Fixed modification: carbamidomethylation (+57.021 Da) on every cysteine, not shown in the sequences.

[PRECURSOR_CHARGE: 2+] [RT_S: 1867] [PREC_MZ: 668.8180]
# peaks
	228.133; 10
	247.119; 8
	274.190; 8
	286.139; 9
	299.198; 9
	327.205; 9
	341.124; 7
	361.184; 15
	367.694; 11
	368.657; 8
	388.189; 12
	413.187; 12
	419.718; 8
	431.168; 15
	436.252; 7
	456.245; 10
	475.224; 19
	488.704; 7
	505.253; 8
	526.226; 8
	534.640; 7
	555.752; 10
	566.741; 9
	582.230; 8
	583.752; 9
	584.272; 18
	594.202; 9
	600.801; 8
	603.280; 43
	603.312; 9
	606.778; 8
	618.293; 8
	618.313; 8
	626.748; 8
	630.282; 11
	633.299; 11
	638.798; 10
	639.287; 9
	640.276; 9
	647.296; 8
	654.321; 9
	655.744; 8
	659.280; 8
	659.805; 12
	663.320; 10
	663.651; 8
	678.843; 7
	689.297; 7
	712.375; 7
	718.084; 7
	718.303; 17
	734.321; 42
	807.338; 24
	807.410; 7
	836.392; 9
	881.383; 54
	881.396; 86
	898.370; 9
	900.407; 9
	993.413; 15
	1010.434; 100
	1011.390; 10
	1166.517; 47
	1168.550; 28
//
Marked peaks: 361.184 -> y3 +GER; 475.224 -> y4 +N; 603.280 -> y5 +Q; 734.321 -> y6 +M; 881.396 -> y7 +F; 1010.434 -> y8 +E; 1166.517 -> y10 +GV; 633.299 -> y11(2+) +V; 228.133 -> b3 +AVG; 327.205 -> b4 +V; 456.245 -> b5 +E; 603.312 -> b6 +F; 993.413 -> y8-NH3; 659.805 -> precursor-H2O(2+); 286.139 -> int GVE; 431.168 -> int MQNG
Hits:
  AVGVEFMQNGER (99%)
PTMs: none
Theoretical neutral mass: 1335.6241 Da
Mass error: -2.0 ppm
Matched intensity: 47%
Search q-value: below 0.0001
Source protein: Oxidoreductase, GMC family (CCNA_00994, A0A0H3C6W7)
Residues: 241-252
Species: Caulobacter vibrioides
Observed mass: 1335.621 Da
Order taken from the database: G10-R12

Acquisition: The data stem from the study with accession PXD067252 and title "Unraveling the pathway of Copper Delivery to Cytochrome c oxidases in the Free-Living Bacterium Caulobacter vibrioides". Biological source: Caulobacter vibrioides NA1000. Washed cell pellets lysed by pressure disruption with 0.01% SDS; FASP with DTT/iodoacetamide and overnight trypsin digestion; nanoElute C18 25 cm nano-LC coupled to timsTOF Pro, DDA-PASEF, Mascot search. Protease: trypsin. The experiment used timsTOF Pro as its mass spectrometer.